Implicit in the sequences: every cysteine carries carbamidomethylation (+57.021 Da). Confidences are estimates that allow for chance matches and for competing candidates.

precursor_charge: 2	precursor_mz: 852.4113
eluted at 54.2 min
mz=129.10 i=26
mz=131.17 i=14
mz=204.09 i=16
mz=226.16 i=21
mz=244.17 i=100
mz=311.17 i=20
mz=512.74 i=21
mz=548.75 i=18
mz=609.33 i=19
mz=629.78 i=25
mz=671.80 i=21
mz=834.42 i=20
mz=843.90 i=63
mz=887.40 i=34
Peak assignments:
* 244.17 = y(2) +PK
* 609.33 = y(5) +YTT
* 887.40 = b(7)
* 512.74 = b(8)++ +H
* 629.78 = b(10)++ +AY
* 129.10 = y(1)-H2O
* 226.16 = y(2)-H2O
* 671.80 = b(11)-NH3++
* 843.90 = parent-NH3++
Putative IDs:
1. RPQNFEDHAYTTPK (0.90)
Modifications: none; Molecular formula: C75H110N22O24; Calculated monoisotopic mass: 1702.8063 Da; Error: +1.0 ppm; Share of listed intensity explained: 79%; Bond coverage: 5 of 13; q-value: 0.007; Protein match: Ig-like domain-containing protein (TRIADDRAFT_55979, B3RTM6); Protein positions: 832-845; Stretches of unproven order: R1-D7, P13-K14

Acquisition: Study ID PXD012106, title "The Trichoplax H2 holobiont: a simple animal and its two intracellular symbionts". Sample: Trichoplax sp. H2. Recorded for this sample: material: whole animals. Enzyme: trypsin. MS2 spectra: HCD, acquired on Q Exactive.